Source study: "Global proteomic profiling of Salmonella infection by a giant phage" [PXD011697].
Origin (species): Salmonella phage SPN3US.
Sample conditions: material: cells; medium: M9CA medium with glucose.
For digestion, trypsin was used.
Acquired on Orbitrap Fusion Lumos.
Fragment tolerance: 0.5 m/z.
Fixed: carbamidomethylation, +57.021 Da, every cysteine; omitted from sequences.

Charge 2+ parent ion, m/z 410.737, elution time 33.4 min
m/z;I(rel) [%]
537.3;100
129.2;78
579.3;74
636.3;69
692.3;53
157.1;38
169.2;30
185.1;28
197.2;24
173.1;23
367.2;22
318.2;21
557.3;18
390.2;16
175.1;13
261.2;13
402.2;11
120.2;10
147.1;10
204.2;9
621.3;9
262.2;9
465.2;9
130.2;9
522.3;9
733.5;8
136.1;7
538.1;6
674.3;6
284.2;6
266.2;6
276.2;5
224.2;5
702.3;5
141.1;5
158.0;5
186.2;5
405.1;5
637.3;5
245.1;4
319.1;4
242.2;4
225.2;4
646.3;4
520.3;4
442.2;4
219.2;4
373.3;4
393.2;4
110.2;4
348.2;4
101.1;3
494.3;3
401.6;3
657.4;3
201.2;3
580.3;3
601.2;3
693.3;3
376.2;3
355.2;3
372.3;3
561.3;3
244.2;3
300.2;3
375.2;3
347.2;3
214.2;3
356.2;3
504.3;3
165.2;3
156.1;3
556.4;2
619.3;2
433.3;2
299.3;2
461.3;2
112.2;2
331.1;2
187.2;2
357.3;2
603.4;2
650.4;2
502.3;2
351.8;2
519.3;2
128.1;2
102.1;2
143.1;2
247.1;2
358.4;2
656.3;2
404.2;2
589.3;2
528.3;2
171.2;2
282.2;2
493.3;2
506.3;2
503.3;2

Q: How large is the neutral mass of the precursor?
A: The neutral mass is 819.459 Da, from (m/z − 1.00728) × 2.

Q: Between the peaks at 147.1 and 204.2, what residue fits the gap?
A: Gap of 57.1 observed, consistent with residue mass 57.0 for glycine (G).

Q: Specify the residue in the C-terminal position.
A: It is lysine (K).

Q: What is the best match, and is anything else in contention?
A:
#1 KLGGFGGGK 0.99

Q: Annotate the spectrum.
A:
ion	m/z
y1-H2O	129.2
y7	579.3
y8	692.3
y4	318.2
y3	261.2
imm. F	120.2
y1	147.1
y2	204.2
y5	465.2
y6	522.3
b2-H2O	224.2
b2	242.2
a1	101.1
b8-NH3	657.4
y7 iso1	580.3
y8 iso1	693.3
a2	214.2
b3	299.3
b8-H2O	656.3

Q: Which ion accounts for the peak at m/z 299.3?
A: That peak, m/z 299.3, is b3: the first 3 residues (KLG), charge 1+.